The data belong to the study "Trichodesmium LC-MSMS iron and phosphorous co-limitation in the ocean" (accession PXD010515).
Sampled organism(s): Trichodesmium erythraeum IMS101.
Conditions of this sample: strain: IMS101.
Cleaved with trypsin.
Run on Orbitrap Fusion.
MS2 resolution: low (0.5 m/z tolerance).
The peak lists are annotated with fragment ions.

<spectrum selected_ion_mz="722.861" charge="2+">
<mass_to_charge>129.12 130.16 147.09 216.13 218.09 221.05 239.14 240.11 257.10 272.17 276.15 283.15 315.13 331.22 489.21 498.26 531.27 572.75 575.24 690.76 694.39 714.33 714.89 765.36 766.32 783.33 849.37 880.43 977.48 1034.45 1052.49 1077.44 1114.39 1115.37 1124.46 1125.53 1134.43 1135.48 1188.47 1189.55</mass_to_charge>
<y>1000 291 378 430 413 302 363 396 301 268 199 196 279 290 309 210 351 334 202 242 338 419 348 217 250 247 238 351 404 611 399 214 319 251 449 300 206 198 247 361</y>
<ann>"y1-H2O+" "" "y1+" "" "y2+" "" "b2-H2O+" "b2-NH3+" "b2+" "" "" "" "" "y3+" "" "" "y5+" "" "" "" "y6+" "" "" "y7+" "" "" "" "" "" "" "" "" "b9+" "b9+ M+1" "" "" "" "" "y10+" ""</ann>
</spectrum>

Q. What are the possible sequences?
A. KQFEM[+15.9949]AYAELAK
ID confidence: confident, 99%

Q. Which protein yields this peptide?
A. 5-methyltetrahydropteroyltriglutamate--homocysteine methyltransferase (metE, Q117R7), residues 215 to 226.

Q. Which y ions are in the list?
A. y1, y2, y3, y5, y6, y7 and y10.

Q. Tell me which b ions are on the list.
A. b2 and b9.

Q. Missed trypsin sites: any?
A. 1, after K1.